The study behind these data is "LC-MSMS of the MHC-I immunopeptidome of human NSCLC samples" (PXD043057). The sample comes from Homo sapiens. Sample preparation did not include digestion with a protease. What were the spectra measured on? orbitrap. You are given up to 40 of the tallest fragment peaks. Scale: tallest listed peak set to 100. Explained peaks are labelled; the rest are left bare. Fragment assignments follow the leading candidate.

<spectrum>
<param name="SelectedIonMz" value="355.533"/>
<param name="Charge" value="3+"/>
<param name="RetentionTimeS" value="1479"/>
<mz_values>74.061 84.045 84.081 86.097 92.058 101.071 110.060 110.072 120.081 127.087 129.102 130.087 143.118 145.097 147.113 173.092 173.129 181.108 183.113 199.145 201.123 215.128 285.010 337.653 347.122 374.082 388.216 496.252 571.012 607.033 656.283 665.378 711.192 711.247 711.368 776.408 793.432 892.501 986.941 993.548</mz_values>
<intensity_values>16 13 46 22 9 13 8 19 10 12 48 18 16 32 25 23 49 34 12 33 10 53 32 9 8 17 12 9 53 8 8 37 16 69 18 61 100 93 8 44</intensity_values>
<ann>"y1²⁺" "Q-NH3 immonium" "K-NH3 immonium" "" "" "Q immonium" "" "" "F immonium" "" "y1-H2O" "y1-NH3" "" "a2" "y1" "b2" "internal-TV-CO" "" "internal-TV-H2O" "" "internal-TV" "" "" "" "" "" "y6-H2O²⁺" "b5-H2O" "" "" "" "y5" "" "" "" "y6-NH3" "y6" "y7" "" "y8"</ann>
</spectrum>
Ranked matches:
1. ATVQNRFTK (99%)
Modifications: none; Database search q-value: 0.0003; From protein: Probable ATP-dependent RNA helicase DDX60 (DDX60, Q8IY21); Taxon: Homo sapiens; Neutral mass: 1063.577 Da; Residues whose order the peaks leave open: N5-T8